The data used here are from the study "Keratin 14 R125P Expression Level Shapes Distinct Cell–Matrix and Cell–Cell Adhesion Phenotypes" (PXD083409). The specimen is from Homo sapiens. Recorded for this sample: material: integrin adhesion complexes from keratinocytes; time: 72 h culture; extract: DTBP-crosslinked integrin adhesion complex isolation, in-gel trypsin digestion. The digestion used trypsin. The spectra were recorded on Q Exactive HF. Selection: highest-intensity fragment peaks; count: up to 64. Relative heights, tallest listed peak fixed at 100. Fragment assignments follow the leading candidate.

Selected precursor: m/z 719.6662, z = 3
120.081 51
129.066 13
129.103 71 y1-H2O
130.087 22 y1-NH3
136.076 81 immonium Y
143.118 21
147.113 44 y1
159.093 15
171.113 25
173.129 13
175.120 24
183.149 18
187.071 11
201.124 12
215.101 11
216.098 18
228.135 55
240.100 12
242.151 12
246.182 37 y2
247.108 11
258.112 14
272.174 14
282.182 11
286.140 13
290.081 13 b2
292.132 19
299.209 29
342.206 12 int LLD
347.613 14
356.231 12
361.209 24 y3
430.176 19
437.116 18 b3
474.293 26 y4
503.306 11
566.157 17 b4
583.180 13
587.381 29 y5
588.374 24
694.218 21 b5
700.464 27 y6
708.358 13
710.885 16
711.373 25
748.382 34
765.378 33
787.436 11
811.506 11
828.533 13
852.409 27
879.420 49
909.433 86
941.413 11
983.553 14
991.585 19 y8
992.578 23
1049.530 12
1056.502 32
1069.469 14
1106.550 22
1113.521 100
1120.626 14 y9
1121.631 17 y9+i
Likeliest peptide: C(+57.02)EM(+15.99)EQQSQEYQILLDVK - very high, 99%
PTMs: carbamidomethylation on C1 and oxidation on M3 | Formula: C90H145N23O34S2 | Calculated mass: 2155.9766 Da | Error: +0.1 ppm | Bonds covered: 12 of 16 | Organism: Homo sapiens | Neutral mass: 2155.977 Da | Order taken from the database: C1-E2, Q6-Q8, Y10-Q11